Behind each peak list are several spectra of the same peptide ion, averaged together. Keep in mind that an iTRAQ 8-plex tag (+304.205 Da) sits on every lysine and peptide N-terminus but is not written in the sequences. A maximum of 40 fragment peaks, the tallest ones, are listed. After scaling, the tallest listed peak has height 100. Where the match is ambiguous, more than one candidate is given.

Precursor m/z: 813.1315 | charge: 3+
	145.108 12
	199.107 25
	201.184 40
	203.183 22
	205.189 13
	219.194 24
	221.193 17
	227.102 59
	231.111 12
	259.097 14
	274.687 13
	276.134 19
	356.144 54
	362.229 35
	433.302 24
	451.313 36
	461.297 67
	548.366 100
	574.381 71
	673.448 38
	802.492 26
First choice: GVLVESGSPEEFQLLPK
Confidence: 0.90
Elemental formula: C97[13C]14H181N25[15N]2O33; Monoisotopic mass: 2436.3726 Da; Intensity explained: 78%; Cleavages seen: 7 of 16; Protein match: Monodehydroascorbate reductase, chloroplastic/mitochondrial (MDAR5, P92947); Protein positions: 445-461
Identified fragments: 199.11 is int PE-28, 227.10 is int PE, 274.69 is y2^2, 276.13 is int FQ, 356.14 is int PEE, 362.23 is b1, 433.30 is a2, 451.31 is y1, 461.30 is b2, 548.37 is y2, 574.38 is b3, 673.45 is b4, 802.49 is b5

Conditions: Organism(s): Arabidopsis thaliana. Fragmentation was carried out by HCD.